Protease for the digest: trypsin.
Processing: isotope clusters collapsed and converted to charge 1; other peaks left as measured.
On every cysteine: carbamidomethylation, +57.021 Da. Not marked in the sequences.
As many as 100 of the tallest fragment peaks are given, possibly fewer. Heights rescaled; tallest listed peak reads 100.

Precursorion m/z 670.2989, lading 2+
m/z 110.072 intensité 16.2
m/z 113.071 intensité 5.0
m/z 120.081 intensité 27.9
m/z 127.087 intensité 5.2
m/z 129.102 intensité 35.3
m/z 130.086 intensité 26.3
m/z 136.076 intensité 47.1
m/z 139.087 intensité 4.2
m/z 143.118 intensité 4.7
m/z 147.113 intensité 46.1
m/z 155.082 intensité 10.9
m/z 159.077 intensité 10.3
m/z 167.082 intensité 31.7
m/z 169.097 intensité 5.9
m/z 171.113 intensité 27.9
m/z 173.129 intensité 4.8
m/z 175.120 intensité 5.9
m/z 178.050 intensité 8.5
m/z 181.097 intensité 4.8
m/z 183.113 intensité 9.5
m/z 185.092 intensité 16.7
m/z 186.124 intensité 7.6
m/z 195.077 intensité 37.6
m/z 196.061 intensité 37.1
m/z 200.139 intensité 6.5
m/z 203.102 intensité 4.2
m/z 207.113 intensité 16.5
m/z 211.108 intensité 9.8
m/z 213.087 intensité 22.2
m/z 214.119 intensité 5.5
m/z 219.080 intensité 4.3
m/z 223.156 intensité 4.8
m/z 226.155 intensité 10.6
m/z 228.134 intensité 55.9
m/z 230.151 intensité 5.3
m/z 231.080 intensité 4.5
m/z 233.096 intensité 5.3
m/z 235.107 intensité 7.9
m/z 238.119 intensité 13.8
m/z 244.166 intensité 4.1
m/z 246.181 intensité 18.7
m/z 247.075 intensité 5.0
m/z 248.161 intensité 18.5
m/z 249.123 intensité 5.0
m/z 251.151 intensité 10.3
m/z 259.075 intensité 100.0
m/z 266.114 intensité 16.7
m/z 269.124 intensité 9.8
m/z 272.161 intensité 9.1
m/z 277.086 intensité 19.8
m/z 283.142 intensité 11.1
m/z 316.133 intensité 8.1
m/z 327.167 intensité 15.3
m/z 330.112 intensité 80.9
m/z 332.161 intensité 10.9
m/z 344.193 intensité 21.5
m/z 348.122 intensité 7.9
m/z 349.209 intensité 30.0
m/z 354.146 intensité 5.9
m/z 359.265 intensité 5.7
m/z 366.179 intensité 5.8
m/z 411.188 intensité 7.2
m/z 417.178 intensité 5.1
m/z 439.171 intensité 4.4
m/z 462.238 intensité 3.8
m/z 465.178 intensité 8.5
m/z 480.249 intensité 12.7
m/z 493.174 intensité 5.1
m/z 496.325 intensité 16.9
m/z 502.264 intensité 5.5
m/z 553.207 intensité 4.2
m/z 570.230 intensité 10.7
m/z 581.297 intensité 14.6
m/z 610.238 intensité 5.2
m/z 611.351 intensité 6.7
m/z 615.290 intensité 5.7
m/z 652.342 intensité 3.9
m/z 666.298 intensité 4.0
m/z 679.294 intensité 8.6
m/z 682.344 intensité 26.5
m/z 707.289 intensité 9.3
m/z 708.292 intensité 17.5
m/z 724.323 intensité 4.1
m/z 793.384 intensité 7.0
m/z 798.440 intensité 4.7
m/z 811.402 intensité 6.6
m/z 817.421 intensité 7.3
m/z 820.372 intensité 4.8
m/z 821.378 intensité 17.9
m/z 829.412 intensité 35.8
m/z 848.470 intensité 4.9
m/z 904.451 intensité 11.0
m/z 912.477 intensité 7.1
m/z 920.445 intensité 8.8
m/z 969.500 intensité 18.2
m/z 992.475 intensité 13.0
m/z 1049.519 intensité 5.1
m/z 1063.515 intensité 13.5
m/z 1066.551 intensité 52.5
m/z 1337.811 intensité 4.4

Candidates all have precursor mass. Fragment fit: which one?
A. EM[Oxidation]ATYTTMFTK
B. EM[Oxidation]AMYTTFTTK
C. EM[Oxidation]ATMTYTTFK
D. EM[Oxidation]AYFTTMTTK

Best fit: D
Counting the matched b and y ions gives 6 for A, 7 for B, 5 for C and 11 for D.

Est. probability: 0.99
Assignments: {"120.081": "Imm-F", "129.102": "y1-18", "130.086": "y1-17", "136.076": "Imm-Y", "147.113": "y1", "213.087": "b2-64", "230.151": "y2-18", "248.161": "y2", "259.075": "b2-18", "277.086": "b2", "330.112": "b3-18", "348.122": "b3", "349.209": "y3", "462.238": "y4-18", "480.249": "y4", "493.174": "b4-18", "581.297": "y5", "682.344": "y6", "811.402": "y7-18", "829.412": "y7", "992.475": "y8", "1063.515": "y9"}